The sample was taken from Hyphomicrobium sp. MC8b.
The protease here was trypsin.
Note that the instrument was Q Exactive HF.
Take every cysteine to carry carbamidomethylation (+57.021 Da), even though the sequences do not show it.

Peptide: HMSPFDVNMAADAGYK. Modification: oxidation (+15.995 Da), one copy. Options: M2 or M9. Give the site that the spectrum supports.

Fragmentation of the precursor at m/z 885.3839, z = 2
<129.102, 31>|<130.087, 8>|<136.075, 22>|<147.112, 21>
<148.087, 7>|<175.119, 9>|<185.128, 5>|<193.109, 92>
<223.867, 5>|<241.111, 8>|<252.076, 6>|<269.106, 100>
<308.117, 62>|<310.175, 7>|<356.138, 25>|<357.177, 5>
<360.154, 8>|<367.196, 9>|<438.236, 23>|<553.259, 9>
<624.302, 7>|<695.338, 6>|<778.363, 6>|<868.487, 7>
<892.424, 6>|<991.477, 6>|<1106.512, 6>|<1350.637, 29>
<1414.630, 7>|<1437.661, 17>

Placement on M9 fits b2 at 269.106, b3 at 356.138 and y13 at 1414.630; placement on M2 does not. M9 bears the modification, and the peptide is HMSPFDVNM(ox)AADAGYK.

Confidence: firm
Ions assigned: 147.112 -> y1 +K | 310.175 -> y2 +Y | 367.196 -> y3 +G | 438.236 -> y4 +A | 553.259 -> y5 +D | 624.302 -> y6 +A | 695.338 -> y7 +A | 1414.630 -> y13 | 269.106 -> b2 +HM | 356.138 -> b3 +S | 129.102 -> y1-18 | 130.087 -> y1-17 | 991.477 -> y10-64 | 1106.512 -> y11-64 | 1350.637 -> y13-64 | 1437.661 -> y14-64 | 241.111 -> a2 | 360.154 -> internal PFD | 136.075 -> immonium Y